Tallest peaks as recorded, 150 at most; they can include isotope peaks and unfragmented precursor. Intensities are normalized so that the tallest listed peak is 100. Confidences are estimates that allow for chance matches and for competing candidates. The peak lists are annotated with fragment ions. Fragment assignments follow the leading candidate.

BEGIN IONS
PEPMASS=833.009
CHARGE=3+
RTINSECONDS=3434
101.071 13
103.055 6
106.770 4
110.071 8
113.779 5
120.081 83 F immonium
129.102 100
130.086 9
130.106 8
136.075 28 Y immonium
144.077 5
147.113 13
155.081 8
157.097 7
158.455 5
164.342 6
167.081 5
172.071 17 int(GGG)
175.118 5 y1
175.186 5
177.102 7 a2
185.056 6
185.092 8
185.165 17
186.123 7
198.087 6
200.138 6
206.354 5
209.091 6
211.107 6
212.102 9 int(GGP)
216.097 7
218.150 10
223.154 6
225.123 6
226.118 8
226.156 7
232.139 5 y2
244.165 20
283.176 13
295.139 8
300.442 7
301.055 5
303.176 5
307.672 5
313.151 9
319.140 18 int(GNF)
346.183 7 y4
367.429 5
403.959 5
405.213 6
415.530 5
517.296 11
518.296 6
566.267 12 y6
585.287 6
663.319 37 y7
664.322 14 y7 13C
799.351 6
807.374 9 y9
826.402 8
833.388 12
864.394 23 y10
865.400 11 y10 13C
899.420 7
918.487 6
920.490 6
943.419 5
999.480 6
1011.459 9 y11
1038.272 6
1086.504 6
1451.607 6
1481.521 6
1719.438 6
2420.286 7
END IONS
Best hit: GFGDGYN(+0.98)GYGGGPGGGNFGGSPGYGGGR at M+1 (weak, 45%) / GFGDGYN(+0.98)GYGGGPGGGN(+0.98)FGGSPGYGGGR (very weak, 30%) / GFGDGYNGYGGGPGGGN(+0.98)FGGSPGYGGGR at M+1 (very weak, 10%)
From protein: Heterogeneous nuclear ribonucleoproteins A2/B1 (Hnrnpa2b1, O88569)
Location: 239-266
Organism: Mus musculus
Measured neutral mass: 2496.005 Da (M+1 peak)

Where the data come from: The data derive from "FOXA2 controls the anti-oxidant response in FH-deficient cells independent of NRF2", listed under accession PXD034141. This one is from Mus musculus. Sample details: strain: Fh1fl/fl cell line; material: cells; genotype: wild type (Fh1 floxed); time: 48 hours culture; extract: RIME immunoprecipitation, on-bead tryptic digest. The digesting enzyme was trypsin. Run on Q Exactive HF, fragmented with HCD.